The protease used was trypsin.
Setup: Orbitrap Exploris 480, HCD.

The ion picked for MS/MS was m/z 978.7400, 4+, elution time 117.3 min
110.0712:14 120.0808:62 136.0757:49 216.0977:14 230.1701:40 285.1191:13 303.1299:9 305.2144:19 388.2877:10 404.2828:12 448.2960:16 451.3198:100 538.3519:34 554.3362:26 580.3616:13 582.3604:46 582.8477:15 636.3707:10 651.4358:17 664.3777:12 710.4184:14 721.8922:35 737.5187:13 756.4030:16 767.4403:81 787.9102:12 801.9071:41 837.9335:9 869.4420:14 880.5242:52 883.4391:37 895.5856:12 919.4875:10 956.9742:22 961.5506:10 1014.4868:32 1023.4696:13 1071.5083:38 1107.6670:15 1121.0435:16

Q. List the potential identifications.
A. [+304.2071]-K[+304.2071]ASPDGYDC[+57.0215]YFDNVGGEFSNTVIGQMK[+304.2071]
How sure: very high
Next best: none in contention

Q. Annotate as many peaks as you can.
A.
120.0808	imm. F
136.0757	imm. Y
216.0977	internal NT
285.1191	internal SNT-H2O
303.1299	internal SNT
305.2144	tag ion
448.2960	b3^2
451.3198	y1
554.3362	b5^2
582.3604	y2
582.8477	b6^2
664.3777	b7^2
710.4184	y3
721.8922	b8^2
737.5187	b1
767.4403	y4
801.9071	b9^2
880.5242	y5
883.4391	b10^2
895.5856	b3
956.9742	b11^2
1014.4868	b12^2
1071.5083	b13^2
1107.6670	b5
1121.0435	b14^2

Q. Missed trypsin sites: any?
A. Number missed: 1, directly after K1.

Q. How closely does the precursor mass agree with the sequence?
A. Calculated m/z: 978.7405; error: -0.5 ppm.

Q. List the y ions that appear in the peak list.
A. y1, y2, y3, y4 and y5.